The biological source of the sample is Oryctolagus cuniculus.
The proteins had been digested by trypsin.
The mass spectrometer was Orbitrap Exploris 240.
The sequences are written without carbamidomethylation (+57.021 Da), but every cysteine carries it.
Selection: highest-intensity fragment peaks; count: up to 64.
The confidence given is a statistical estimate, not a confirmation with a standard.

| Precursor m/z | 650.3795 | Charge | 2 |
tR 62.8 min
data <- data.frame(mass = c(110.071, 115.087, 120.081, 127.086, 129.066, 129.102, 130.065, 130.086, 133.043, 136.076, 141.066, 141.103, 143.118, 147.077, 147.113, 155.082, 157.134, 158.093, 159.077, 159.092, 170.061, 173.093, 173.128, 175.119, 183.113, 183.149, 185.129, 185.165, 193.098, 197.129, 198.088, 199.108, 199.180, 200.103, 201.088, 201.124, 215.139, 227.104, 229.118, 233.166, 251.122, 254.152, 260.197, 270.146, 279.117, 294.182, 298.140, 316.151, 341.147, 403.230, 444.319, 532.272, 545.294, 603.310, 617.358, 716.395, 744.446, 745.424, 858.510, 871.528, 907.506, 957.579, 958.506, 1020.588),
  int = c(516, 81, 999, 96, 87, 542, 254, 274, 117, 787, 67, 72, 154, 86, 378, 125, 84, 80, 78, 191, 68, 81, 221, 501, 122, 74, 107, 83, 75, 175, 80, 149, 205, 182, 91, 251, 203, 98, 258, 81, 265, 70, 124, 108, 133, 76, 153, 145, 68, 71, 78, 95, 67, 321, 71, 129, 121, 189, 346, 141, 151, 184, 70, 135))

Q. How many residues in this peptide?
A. The peptide has 12 residues.

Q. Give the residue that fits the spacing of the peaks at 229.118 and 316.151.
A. The two peaks differ by 87.033; this matches serine (S), residue mass 87.032.

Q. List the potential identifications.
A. LDSLAQEVALLK
Probability: 99%

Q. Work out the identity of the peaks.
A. 129.10 = y1-H2O, 130.09 = y1-NH3, 147.11 = y1, 201.12 = a2, 229.12 = b2, 260.20 = y2, 298.14 = b3-H2O, 316.15 = b3, 444.32 = y4, 871.53 = y8
Probably mixed in: SSLSSAQADFNQLAELDR/3 at m/z 651.32, with 175.12 = y1, 403.23 = y3, 532.27 = y4, 603.31 = y5, 716.40 = y6